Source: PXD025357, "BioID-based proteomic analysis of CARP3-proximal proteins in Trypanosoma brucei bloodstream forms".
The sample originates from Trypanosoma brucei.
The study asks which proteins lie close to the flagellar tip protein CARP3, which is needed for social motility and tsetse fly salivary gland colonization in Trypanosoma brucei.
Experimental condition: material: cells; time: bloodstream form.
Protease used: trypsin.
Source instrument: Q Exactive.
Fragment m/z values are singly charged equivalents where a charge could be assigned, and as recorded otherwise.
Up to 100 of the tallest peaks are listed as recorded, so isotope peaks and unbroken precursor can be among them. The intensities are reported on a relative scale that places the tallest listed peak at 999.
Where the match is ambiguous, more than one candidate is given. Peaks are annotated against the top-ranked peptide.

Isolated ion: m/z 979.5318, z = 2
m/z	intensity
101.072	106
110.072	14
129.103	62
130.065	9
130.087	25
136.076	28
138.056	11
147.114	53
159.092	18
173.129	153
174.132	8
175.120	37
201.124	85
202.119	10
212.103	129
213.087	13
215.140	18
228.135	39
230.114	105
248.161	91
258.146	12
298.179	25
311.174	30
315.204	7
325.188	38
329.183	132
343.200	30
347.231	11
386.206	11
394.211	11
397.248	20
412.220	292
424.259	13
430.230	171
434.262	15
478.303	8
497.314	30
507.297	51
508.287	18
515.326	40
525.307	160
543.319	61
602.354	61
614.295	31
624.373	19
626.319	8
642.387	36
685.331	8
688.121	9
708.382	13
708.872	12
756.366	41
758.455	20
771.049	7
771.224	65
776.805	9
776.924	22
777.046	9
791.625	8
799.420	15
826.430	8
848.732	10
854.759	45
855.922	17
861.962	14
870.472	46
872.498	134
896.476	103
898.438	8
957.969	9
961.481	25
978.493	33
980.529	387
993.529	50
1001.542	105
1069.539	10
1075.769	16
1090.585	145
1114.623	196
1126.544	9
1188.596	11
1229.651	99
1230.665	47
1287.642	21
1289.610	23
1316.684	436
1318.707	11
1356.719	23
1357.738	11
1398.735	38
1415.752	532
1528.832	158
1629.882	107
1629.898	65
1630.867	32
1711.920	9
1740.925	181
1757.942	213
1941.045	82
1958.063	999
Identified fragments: precursor = 1958.06 | y13 = 1415.75 | y12 = 1316.68 | b4-H2O = 412.22 | y16 = 1757.94 | y10 = 1114.62 | y16-NH3 = 1740.93 | b4 = 430.23 | b5-H2O = 525.31 | y14 = 1528.83 | a2 = 173.13 | y8 = 872.50 | b3 = 329.18 | internal QT-H2O = 212.10 | y15 = 1629.88 | Imm-Q = 101.07 | internal QT = 230.11 | y9 = 1001.54 | y11 = 1229.65 | y2 = 248.16 | b2 = 201.12 | y1-H2O = 129.10 | b5 = 543.32 | y6 = 602.35 | y1 = 147.11 | y16-H2O^2+ = 870.47 | internal VQ = 228.14 | internal QTI-H2O = 325.19 | y13-NH3 = 1398.74 | b6 = 642.39 | internal QTI = 343.20 | b3-H2O = 311.17 | y1-NH3 = 130.09 | b12 = 1356.72 | y7 = 758.46 | b6-H2O = 624.37 | internal TI = 215.14 | y4 = 434.26 | y13^2+ = 708.38 | internal ASV = 258.15 | y3 = 347.23 | internal QT-CO = 202.12 | b10-NH3 = 1069.54 | b8-H2O = 826.43 | a2 iso1 = 174.13
First choice: TVQTIVSDIENRPASVTK (confident)
PTMs: none
Formula: C83H144N24O30
Theoretical neutral mass: 1957.0480 Da
Mass error: +0.5 ppm
Share of listed intensity explained: 75%
Backbone bonds with an ion: 15 of 17
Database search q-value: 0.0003
From protein: Paraflagellar rod component (Tb10.6k15.0810, Q38A18)
Position in protein: 446-463
Species: Trypanosoma brucei
Observed mass: 1957.049 Da